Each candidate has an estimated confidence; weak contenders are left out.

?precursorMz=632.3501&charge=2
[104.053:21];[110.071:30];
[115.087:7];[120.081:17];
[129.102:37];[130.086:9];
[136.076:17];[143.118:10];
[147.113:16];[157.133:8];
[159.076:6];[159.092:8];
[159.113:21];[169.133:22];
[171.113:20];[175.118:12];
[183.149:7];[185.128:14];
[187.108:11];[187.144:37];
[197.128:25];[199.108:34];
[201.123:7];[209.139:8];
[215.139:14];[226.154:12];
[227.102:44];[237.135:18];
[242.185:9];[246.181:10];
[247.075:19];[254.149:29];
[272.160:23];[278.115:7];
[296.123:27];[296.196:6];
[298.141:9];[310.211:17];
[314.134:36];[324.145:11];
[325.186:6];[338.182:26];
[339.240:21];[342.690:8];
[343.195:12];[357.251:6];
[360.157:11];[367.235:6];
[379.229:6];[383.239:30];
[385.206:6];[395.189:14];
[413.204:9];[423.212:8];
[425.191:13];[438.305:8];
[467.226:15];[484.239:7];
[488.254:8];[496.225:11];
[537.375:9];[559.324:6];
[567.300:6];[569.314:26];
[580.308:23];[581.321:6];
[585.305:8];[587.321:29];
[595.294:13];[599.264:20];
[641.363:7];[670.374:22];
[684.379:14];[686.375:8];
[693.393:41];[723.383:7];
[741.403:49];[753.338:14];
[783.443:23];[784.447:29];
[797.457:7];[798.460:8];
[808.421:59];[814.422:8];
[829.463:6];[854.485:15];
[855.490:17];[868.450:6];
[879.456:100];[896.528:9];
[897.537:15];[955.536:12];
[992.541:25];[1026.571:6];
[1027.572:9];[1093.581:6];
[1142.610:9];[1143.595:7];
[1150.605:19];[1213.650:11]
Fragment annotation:
175.12 y1 +R
338.18 y2 +Y
467.23 y3 +E
580.31 y4 +I
693.39 y5 +L
808.42 y6 +D
879.46 y7 +A
992.54 y8 +I
1093.58 y9 +T
1150.61 y10 +G
171.11 b2 +IG
272.16 b3 +T
567.30 y10-NH3++
254.15 b3-H2O
367.24 b4-H2O
143.12 a2
343.20 int(GTIA)
136.08 immonium Y
Match: IGTIADLIEYR
Probability: 0.95
Formula: C57H94N14O18
Theoretical neutral mass: 1262.6871 Da
Mass error: -1.1 ppm
Explained intensity: 27%
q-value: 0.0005
Neutral mass: 1262.686 Da
Residues the ladder does not order: none

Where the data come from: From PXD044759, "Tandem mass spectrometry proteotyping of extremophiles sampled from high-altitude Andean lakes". Enzyme used for proteolysis: trypsin. MS/MS acquired on Q Exactive HF.